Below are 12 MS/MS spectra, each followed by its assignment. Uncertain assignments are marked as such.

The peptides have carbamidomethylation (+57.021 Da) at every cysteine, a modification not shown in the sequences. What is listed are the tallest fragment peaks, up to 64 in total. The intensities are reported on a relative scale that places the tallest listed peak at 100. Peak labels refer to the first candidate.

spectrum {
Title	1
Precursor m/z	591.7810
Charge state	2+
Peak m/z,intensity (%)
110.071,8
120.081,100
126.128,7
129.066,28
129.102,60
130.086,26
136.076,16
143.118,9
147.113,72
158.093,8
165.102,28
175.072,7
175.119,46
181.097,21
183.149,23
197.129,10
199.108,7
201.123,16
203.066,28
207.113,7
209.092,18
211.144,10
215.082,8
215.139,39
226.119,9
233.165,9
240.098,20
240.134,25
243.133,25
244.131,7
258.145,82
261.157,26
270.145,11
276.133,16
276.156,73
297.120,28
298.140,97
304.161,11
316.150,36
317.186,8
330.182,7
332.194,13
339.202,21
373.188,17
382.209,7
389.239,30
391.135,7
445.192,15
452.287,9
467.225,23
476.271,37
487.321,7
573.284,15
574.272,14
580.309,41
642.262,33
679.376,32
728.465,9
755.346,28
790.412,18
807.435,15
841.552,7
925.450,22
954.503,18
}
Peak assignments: no assignments
Matches: no peptide assigned
Precursor neutral mass: 1181.547 Da

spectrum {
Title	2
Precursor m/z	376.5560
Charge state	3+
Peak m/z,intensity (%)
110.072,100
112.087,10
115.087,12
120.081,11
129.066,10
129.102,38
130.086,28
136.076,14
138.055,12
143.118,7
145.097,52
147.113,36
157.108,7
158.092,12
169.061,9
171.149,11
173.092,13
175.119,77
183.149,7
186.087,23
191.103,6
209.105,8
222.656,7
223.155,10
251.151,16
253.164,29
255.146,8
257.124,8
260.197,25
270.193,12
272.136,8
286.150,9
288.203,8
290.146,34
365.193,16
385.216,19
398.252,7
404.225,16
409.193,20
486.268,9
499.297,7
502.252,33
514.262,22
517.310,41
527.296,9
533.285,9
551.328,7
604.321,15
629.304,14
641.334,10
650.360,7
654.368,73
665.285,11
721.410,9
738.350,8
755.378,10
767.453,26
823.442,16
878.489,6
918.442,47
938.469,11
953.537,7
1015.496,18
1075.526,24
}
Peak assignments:
  147.113 y(1)
  260.197 y(2)
  270.193 b(2)
  398.252 b(3)
  527.296 b(4)
  641.334 b(5)
  755.378 b(6)
  129.102 y(1)-H2O
  130.086 y(1)-NH3
  253.164 b(2)-NH3
  255.146 b(4)-H2O++
  738.350 b(6)-NH3
  499.297 a(4)
  112.087 R-NH3 immonium
Matches: {"LRQENNILK": "near certain, 98%"}
Matched intensity: 20%; Precursor neutral mass: 1126.646 Da; Stretches of unproven order: L1-R2

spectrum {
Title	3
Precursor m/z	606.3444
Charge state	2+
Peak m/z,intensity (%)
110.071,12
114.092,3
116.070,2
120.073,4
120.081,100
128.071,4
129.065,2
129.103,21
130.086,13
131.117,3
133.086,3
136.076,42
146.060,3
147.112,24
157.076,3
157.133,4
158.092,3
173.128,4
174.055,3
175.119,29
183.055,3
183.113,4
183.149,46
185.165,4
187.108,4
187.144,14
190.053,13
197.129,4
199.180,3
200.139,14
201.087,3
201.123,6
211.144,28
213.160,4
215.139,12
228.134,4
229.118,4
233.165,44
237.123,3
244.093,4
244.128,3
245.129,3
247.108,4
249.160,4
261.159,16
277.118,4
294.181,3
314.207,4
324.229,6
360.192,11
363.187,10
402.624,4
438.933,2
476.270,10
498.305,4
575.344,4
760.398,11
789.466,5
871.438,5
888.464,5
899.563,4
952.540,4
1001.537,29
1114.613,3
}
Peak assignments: no assignments
Matches: unidentified
Precursor neutral mass: 1210.674 Da

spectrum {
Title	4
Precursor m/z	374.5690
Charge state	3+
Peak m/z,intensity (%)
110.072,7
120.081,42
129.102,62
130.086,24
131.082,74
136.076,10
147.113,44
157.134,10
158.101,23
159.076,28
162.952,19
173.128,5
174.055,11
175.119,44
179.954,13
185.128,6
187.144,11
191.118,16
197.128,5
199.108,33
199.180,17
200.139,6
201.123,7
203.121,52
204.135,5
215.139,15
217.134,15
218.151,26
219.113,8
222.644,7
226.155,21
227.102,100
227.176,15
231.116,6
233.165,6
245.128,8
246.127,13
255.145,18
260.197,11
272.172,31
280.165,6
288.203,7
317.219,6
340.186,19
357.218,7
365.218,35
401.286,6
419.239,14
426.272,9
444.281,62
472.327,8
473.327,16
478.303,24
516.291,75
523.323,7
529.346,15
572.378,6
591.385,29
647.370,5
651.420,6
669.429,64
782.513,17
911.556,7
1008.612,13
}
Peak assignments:
  147.113 y(1)
  260.197 y(2)
  444.281 y(4)
  222.644 y(4)++
  572.378 y(5)
  669.429 y(6)
  782.513 y(7)
  911.556 y(8)
  1008.612 y(9)
  340.186 b(3)
  129.102 y(1)-H2O
  130.086 y(1)-NH3
  426.272 y(4)-H2O
  651.420 y(6)-H2O
  523.323 PKPSL internal
Matches: {"IPEIPKPSLK": "near certain, 99%"}
Matched intensity: 27%; Organism: Spodoptera frugiperda; Precursor neutral mass: 1120.685 Da; Stretches of unproven order: P7-S8

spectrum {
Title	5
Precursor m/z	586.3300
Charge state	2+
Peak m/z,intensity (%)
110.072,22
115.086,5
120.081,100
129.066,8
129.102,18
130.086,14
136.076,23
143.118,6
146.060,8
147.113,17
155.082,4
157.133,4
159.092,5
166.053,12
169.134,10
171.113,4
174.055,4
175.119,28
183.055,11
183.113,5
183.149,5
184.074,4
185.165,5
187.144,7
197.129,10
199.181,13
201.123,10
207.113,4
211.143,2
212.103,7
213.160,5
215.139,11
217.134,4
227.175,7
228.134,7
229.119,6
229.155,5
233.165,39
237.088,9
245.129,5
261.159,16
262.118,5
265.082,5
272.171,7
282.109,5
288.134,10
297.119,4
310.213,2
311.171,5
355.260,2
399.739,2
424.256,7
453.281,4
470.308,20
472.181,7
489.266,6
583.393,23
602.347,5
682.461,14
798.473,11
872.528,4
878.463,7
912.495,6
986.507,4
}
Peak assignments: no assignments
Matches: no confident match
Precursor neutral mass: 1170.645 Da

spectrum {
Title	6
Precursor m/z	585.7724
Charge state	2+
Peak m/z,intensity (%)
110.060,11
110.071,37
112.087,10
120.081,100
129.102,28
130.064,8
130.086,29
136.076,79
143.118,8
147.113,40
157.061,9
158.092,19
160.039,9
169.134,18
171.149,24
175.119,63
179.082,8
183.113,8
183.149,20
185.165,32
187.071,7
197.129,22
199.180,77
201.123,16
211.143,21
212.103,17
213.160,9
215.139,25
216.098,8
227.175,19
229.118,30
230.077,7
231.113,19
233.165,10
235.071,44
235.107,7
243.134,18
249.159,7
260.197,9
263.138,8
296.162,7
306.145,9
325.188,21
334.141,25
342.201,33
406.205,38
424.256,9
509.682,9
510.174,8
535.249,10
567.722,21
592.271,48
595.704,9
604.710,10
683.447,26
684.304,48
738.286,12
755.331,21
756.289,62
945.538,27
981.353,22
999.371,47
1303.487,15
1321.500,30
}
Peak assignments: no assignments
Matches: not identified
Precursor neutral mass: 1169.530 Da

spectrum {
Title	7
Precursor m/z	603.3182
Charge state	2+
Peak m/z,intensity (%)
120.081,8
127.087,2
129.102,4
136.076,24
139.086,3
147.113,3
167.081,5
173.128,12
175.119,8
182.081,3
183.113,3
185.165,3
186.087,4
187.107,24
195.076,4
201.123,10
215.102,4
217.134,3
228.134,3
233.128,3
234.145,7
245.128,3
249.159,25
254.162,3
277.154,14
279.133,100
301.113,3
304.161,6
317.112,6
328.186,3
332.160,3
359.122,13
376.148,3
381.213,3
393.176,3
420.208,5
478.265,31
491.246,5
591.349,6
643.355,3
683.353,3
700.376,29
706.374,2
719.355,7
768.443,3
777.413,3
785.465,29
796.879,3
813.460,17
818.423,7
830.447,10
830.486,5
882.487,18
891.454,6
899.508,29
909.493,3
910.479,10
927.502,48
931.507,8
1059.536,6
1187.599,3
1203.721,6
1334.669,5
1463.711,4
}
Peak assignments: no assignments
Matches: unidentified
Precursor neutral mass: 1204.622 Da

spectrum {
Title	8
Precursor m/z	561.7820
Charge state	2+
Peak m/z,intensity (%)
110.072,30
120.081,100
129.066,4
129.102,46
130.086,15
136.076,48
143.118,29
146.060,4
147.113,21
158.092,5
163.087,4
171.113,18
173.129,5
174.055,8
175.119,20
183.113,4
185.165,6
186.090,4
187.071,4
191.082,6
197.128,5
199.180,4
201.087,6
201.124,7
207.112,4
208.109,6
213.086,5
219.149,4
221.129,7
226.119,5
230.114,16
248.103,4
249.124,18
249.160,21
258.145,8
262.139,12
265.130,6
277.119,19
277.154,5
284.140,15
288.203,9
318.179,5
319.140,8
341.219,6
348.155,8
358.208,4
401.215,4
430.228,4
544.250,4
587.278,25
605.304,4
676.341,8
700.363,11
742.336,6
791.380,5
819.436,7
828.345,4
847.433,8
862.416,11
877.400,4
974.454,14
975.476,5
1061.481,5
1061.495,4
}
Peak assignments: no assignments
Matches: no peptide assigned
Precursor neutral mass: 1121.549 Da

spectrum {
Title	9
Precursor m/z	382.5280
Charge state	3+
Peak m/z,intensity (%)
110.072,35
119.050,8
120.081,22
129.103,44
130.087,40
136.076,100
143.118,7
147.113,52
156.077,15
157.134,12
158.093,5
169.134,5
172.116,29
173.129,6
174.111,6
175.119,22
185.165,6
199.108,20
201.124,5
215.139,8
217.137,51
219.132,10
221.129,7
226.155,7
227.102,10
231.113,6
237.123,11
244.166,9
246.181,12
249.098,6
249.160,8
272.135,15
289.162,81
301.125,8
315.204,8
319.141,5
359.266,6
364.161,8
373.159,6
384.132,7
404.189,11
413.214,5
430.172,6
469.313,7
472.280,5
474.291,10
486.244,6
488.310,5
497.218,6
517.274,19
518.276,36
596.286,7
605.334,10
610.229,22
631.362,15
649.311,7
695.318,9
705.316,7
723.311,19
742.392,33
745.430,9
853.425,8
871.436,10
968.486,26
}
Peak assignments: no assignments
Matches: none found
Precursor neutral mass: 1144.562 Da

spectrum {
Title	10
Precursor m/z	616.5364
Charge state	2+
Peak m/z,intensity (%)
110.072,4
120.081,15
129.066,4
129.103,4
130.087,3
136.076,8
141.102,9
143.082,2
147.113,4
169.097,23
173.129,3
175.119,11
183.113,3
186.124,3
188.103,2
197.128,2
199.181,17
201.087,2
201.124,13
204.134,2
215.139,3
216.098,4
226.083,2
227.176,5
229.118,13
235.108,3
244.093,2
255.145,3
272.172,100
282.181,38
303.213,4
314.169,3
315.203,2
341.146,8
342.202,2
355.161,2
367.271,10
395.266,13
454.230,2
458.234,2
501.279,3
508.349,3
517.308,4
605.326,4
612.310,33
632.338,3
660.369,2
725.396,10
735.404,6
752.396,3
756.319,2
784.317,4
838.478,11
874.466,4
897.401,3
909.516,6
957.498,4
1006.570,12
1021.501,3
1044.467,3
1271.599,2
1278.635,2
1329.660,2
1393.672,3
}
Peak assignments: no assignments
Matches: none found
Precursor neutral mass: 1231.058 Da

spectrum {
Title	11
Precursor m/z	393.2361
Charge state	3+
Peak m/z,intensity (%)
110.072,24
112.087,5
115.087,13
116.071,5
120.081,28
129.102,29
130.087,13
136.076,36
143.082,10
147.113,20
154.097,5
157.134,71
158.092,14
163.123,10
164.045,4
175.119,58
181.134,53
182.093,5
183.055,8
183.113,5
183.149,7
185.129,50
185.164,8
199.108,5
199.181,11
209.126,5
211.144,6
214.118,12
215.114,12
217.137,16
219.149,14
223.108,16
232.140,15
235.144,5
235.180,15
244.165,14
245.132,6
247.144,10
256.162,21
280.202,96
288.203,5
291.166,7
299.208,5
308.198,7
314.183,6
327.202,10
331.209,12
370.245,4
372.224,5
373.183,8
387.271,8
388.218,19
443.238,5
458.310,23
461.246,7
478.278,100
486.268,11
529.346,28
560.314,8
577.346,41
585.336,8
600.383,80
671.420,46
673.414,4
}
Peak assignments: no assignments
Matches: unidentified
Precursor neutral mass: 1176.686 Da

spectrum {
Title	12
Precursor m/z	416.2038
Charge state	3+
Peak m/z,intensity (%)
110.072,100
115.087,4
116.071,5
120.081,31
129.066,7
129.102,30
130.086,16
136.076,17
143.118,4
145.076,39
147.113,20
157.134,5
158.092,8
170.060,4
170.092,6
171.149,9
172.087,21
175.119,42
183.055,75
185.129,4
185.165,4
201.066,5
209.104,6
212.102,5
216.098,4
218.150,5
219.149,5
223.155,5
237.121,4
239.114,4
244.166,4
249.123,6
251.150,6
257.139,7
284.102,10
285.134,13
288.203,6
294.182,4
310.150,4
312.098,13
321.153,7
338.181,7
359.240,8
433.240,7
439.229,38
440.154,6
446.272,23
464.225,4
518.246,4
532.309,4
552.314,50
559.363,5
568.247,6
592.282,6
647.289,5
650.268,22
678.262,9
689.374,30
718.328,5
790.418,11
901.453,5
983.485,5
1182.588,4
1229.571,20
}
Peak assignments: no assignments
Matches: no confident match
Precursor neutral mass: 1245.590 Da

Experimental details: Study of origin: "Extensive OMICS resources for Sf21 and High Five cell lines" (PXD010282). Species listed for the study: Spodoptera frugiperda and Trichoplusia ni. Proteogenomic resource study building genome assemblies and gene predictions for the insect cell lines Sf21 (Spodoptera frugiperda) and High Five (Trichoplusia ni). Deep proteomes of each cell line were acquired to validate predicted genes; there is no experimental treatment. Cleaved with trypsin. Charge deconvolution was applied to those fragments whose charge was readable.